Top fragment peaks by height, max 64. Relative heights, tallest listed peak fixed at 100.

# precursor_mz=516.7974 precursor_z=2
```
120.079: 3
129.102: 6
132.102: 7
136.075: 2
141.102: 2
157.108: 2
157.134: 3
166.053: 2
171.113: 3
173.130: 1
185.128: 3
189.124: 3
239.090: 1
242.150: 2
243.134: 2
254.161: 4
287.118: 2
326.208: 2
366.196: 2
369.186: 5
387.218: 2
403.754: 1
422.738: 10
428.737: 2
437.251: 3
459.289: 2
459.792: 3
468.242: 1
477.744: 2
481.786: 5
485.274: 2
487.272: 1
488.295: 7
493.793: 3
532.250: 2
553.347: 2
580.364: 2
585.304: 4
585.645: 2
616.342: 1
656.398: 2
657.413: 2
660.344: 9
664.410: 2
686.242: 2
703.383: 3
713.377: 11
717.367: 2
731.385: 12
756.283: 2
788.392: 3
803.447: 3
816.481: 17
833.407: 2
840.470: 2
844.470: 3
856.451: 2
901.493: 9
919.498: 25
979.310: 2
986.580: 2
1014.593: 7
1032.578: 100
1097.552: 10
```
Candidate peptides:
#1 RPDYKALGI (99%)
Formula: C47H77N13O13 | Mass error: +3.7 ppm | Explained intensity: 53% | Bond coverage: 7 of 8 | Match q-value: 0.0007 | From protein: ATP-dependent DNA helicase Q1 (RECQL, P46063) | Precursor neutral mass: 1031.580 Da | Order taken from the database: R1-P2
Identified fragments:
```
120.079: 3 = ?
129.102: 6 = ?
132.102: 7 = y1
136.075: 2 = Imm-Y
141.102: 2 = ?
157.108: 2 = ?
157.134: 3 = ?
166.053: 2 = ?
171.113: 3 = y2-H2O
173.130: 1 = ?
185.128: 3 = ?
189.124: 3 = y2
239.090: 1 = ?
242.150: 2 = internal ALG
243.134: 2 = ?
254.161: 4 = b2
287.118: 2 = ?
326.208: 2 = ?
366.196: 2 = b6(2+)
369.186: 5 = b3
387.218: 2 = ?
403.754: 1 = ?
422.738: 10 = b7(2+)
428.737: 2 = ?
437.251: 3 = ?
459.289: 2 = ?
459.792: 3 = ?
468.242: 1 = ?
477.744: 2 = ?
481.786: 5 = ?
485.274: 2 = ?
487.272: 1 = ?
488.295: 7 = ?
493.793: 3 = ?
532.250: 2 = b4
553.347: 2 = ?
580.364: 2 = ?
585.304: 4 = ?
585.645: 2 = ?
616.342: 1 = ?
656.398: 2 = ?
657.413: 2 = ?
660.344: 9 = b5
664.410: 2 = y6
686.242: 2 = ?
703.383: 3 = ?
713.377: 11 = b6-H2O
717.367: 2 = ?
731.385: 12 = b6
756.283: 2 = ?
788.392: 3 = ?
803.447: 3 = ?
816.481: 17 = ?
833.407: 2 = ?
840.470: 2 = ?
844.470: 3 = b7
856.451: 2 = ?
901.493: 9 = b8
919.498: 25 = ?
979.310: 2 = ?
986.580: 2 = ?
1014.593: 7 = ?
1032.578: 100 = parent
1097.552: 10 = ?
```

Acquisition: Species of origin: Homo sapiens. Recorded for this sample: strain: C1R.B*07:02; material: B-lymphoblastoid cells; genotype: transfected with HLA-B*07:02; treatment: uninfected; extract: HLA class I peptides immunopurified with W6/32 antibody; fraction: pool 7. No protease digestion was performed before the peptides were measured. Acquisition was done on Q Exactive.